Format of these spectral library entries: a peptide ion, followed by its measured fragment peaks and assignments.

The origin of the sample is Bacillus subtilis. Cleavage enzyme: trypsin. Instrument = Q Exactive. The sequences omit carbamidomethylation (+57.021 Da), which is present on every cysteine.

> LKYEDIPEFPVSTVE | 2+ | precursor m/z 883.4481
120.081 ... 37% F immonium
129.102 ... 53%
136.075 ... 62% Y immonium
148.060 ... 39% y_1
169.132 ... 30% int PV-CO
173.128 ... 25% int TV-CO
197.128 ... 14% int PV
201.124 ... 30% int TV
227.100 ... 23%
242.187 ... 14% b_2
247.128 ... 62% y_2
270.145 ... 32%
284.158 ... 25%
349.186 ... 29%
374.167 ... 49%
435.204 ... 25% y_4
454.301 ... 31%
545.234 ... 12%
568.294 ... 12% b_9^2
570.291 ... 34% int PEFPV
616.815 ... 12% b_10^2
631.325 ... 87% y_6
649.318 ... 48% b_5
657.316 ... 13%
677.311 ... 31%
734.407 ... 12% a_6
740.352 ... 13%
744.381 ... 24% b_6-H2O
755.761 ... 23%
758.845 ... 12%
760.413 ... 25%
761.688 ... 12%
762.411 ... 100% b_6
771.513 ... 14%
778.389 ... 14% y_7
782.380 ... 14%
988.500 ... 28% b_8
1004.493 ... 38% y_9
1020.506 ... 23%
1135.574 ... 83% b_9
Assignment confidence: confident, 99%

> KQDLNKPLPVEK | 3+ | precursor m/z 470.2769
102.055 ... 8% E immonium
129.102 ... 100% y_1-H2O
130.086 ... 21% y_1-NH3
147.112 ... 22% y_1
169.133 ... 8%
171.077 ... 16%
175.119 ... 9%
182.044 ... 48%
183.149 ... 20%
197.128 ... 9%
199.070 ... 14%
201.124 ... 7%
210.023 ... 14%
211.142 ... 10%
226.117 ... 35%
240.135 ... 16% b_2-NH3
241.995 ... 7%
246.041 ... 17%
258.144 ... 13% y_2-H2O
263.069 ... 47%
276.157 ... 15% y_2
326.170 ... 14% int PVE
341.708 ... 20% y_6^2
355.160 ... 8% b_3-NH3
372.186 ... 8% b_3
420.683 ... 9%
429.198 ... 7%
438.201 ... 20%
464.223 ... 14%
464.606 ... 12% prec-NH3^3
468.245 ... 7% b_4-NH3
472.279 ... 68% y_4
485.274 ... 8% b_4
578.268 ... 59%
582.286 ... 13% b_5-NH3
585.365 ... 7% y_5
632.348 ... 12% y_11-NH3^2
677.331 ... 75%
682.407 ... 45% y_6
727.395 ... 7%
Assignment confidence: confident, 99%